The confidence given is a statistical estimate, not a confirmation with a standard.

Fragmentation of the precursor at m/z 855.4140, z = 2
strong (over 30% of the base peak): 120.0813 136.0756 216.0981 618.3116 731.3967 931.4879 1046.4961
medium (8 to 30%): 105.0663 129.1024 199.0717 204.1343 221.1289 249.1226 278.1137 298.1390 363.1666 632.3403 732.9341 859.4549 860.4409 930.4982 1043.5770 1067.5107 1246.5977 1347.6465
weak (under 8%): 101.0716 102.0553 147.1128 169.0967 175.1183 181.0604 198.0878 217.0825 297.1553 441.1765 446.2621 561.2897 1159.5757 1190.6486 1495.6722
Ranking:
- SQFTSLDAEIGDLEGK (99%)
PTMs: none
Monoisotopic mass: 1708.8156 Da
Bonds covered: 13 of 15
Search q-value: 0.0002
Species: Trypanosoma brucei
Matched peaks:
b2: 216.0981
y6: 618.3116
y7: 731.3967
y9: 931.4879
imm(F): 120.0813
y10: 1046.4961
y12: 1246.5977
int FT: 249.1226
y1-H2O: 129.1024
b2-NH3: 199.0717
y8: 860.4409
int FT-CO: 221.1289
b3: 363.1666
y13: 1347.6465
y2: 204.1343
imm(Q): 101.0716
y4: 446.2621
y5: 561.2897
y11: 1159.5757
b2-H2O: 198.0878
y1: 147.1128
imm(E): 102.0553

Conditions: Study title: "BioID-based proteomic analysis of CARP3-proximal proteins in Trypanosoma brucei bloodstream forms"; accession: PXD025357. This sample is of Trypanosoma brucei origin. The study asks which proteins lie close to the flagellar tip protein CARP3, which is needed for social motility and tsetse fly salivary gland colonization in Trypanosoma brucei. Sample details: material: cells; time: bloodstream form. enzyme=trypsin. Data were collected on Q Exactive. Fragment peaks have been charge-reduced to 1+ wherever their charge could be determined.